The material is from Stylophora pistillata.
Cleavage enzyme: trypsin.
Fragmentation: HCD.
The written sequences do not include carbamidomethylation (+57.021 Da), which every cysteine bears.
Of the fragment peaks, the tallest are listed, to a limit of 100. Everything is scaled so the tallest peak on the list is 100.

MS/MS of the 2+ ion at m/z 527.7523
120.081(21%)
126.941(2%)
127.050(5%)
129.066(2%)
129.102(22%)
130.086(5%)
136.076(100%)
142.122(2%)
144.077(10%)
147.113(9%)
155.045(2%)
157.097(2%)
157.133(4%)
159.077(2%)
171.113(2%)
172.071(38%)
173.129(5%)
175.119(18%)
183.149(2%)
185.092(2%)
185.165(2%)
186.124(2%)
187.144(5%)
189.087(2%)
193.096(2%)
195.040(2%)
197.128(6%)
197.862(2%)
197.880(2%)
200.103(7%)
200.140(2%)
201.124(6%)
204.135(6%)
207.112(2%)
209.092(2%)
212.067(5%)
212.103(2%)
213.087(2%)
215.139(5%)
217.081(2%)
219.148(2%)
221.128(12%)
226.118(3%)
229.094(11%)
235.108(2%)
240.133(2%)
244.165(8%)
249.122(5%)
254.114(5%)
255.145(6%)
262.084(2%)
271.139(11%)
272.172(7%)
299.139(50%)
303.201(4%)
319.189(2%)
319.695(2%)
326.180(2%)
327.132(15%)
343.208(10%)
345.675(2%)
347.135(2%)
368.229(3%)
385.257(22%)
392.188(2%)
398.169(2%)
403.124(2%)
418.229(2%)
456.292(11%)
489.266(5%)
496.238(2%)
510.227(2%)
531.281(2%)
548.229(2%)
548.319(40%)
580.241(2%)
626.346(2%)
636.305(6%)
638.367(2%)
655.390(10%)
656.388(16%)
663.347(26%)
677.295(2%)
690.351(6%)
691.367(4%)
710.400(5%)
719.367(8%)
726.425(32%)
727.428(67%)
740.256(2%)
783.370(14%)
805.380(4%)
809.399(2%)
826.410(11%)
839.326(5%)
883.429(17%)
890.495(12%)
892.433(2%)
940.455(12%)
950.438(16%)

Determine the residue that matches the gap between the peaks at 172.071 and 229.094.
The spacing of 57.023 matches glycine (G), whose residue mass is 57.021.

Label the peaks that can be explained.
175.119 -> y1 | 385.257 -> y3 | 548.319 -> y4 | 663.347 -> y5 | 826.410 -> y6 | 883.429 -> y7 | 940.455 -> y8 | 172.071 -> b2 | 229.094 -> b3 | 368.229 -> y3-17 | 155.045 -> b2-17 | 212.067 -> b3-17 | 144.077 -> a2 | 136.076 -> imm Y

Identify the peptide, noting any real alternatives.
NGGYDYPLR [almost certain, 98%]
Probably mixed in: YYAQALAPR, charge 2, m/z 526.78; its peaks: 272.172 -> y2 | 327.132 -> b2 | 343.208 -> y3 | 398.169 -> b3 | 456.292 -> y4 | 655.390 -> y6 | 726.425 -> y7